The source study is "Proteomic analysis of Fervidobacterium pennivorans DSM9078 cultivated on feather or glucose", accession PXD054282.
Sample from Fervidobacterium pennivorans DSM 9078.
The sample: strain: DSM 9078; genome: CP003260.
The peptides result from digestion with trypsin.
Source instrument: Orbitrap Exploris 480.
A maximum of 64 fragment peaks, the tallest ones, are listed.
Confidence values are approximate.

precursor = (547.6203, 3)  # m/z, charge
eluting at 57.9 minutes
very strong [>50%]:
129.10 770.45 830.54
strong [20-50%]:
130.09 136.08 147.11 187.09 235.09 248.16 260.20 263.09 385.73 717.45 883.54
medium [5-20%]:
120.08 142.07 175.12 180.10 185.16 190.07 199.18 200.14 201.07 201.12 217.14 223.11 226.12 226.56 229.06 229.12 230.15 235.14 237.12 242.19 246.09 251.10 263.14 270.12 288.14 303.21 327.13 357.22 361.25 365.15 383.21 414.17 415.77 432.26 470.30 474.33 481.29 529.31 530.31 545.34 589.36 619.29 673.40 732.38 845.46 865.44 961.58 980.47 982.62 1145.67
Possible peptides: {"MNSYYVIPQIEKR": "very high, 99%"}
Mods: none
Molecular formula: C74H117N19O21S
Monoisotopic mass: 1639.8392 Da
Explained intensity: 27%
Backbone bonds with an ion: 10 of 12
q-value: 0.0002
Precursor neutral mass: 1639.839 Da
Labelled peaks: 770.45 y6; 136.08 immonium Y; 385.73 y6²⁺; 883.54 y7; 175.12 y1; 246.09 b2; 982.62 y8; 414.17 SYY internal; 303.21 y2; 545.34 y4; 1145.67 y9; 673.40 y5; 229.06 b2-NH3; 365.15 NSY internal; 432.26 y3